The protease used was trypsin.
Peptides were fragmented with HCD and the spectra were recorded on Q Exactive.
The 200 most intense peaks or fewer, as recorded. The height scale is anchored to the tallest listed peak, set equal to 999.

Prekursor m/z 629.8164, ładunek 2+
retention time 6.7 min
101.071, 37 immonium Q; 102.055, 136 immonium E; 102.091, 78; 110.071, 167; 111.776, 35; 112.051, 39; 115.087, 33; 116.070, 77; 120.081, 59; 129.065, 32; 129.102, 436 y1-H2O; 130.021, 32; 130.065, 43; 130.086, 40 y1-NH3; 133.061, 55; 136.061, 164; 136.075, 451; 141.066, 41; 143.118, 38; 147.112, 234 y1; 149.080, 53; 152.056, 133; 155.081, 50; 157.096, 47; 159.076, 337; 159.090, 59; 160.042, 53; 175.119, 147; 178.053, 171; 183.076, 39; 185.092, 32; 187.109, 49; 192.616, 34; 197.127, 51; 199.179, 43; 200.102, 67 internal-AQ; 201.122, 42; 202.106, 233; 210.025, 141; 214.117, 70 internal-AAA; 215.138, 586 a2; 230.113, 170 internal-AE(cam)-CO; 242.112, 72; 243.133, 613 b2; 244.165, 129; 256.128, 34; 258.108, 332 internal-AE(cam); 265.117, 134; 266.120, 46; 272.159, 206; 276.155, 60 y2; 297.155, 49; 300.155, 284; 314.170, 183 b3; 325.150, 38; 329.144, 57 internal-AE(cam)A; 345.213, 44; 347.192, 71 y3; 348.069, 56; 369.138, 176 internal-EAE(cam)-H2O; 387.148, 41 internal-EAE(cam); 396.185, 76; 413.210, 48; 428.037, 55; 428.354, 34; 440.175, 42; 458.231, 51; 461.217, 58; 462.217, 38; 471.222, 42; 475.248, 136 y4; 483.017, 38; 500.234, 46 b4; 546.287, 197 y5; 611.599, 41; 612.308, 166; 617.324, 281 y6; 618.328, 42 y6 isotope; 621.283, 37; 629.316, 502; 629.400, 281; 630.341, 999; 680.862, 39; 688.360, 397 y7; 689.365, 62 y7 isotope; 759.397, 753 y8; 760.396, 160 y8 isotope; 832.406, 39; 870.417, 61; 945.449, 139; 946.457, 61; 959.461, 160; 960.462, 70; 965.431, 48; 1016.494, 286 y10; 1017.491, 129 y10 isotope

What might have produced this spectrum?
1. LEAE(cam)AAAAQAEK (confidence 0.90)

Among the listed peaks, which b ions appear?
b2, b3 and b4.

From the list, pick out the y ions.
y1, y2, y3, y4, y5, y6, y7, y8 and y10.

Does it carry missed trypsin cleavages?
No.